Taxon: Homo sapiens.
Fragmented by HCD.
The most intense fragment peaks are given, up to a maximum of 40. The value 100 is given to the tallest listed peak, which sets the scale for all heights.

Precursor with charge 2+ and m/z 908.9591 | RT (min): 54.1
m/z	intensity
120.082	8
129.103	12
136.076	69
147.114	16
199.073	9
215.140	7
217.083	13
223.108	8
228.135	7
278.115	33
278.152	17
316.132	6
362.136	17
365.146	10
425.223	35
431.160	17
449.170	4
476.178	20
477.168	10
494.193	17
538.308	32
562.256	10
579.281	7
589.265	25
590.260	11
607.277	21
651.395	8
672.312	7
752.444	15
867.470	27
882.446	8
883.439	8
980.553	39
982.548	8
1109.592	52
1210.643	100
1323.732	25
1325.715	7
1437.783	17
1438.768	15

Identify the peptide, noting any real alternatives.
ESYNLTELDTILFMK
Confidence in the match: secure, 99%
Alternative assignments: -

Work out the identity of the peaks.
147.114,y1
278.152,y2
425.223,y3
538.308,y4
651.395,y5
752.444,y6
867.470,y7
980.553,y8
1109.592,y9
1210.643,y10
1323.732,y11
1437.783,y12
217.083,b2
494.193,b4
607.277,b5
129.103,y1-H2O
199.073,b2-H2O
362.136,b3-H2O
476.178,b4-H2O
477.168,b4-NH3
589.265,b5-H2O
579.281,a5
215.140,LT internal
228.135,NL internal
278.115,YN internal
365.146,SYN internal
120.082,immonium F
136.076,immonium Y

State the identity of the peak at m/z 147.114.
The annotation at m/z 147.114 is y1, which stands for the last residue (K), charge 1+.

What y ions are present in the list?
y1, y2, y3, y4, y5, y6, y7, y8, y9, y10, y11 and y12.

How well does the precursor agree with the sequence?
Since the calculated m/z is 908.9555, the error works out to +4.0 ppm.

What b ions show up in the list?
b2, b4 and b5.